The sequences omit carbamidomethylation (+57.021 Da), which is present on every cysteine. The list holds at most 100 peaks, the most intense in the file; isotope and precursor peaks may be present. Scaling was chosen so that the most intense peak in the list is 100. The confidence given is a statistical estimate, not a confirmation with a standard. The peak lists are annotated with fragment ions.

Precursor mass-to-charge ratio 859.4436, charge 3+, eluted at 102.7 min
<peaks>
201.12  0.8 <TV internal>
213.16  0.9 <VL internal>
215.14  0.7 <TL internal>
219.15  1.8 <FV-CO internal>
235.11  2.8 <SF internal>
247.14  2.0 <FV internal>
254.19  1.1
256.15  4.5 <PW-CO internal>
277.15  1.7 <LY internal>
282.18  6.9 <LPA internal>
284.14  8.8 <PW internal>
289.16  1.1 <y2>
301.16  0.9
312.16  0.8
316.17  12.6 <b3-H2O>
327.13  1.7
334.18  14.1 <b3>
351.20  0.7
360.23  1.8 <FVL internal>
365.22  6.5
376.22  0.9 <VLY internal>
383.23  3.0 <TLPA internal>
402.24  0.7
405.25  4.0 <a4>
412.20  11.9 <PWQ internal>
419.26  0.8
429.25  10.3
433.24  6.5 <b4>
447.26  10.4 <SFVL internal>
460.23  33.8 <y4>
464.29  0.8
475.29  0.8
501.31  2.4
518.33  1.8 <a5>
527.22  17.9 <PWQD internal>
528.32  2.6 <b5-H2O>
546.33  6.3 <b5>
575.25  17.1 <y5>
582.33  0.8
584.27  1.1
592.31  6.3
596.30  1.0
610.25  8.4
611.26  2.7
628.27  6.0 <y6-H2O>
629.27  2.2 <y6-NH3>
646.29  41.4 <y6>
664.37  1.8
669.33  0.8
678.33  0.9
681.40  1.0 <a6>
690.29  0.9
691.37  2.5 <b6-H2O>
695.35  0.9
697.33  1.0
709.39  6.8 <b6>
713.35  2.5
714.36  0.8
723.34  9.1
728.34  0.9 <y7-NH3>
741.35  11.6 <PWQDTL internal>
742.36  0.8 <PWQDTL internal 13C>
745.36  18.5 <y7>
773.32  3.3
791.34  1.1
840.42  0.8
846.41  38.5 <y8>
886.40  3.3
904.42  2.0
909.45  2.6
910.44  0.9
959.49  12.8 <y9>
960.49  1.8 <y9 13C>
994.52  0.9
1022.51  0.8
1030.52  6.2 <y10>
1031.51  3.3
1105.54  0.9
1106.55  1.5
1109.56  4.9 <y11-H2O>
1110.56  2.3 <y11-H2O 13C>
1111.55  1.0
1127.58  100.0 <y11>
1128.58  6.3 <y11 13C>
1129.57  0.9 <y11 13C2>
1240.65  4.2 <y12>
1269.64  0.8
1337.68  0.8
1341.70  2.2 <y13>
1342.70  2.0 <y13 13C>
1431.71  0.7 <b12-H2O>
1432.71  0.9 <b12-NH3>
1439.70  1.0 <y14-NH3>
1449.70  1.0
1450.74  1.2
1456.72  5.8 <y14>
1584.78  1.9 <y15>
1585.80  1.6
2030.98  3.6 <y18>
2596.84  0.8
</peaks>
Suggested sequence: VSFVLYPWQDTLPAITVADGNNR
Confidence: 99%
Intensity explained: 83% | Bonds covered: 17 of 22 | Protein match: Uncharacterized protein (SMACR_02324, A0A8S8ZXC0) | Location: 880-902 | Organism: Sordaria macrospora | Observed mass: 2575.309 Da | Stretches of unproven order: V1-F3, P7-W8, G20-N21, N22-R23

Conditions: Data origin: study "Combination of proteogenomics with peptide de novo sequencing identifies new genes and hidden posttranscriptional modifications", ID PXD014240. Sample source (organism): Sordaria macrospora. Digestion enzyme: trypsin.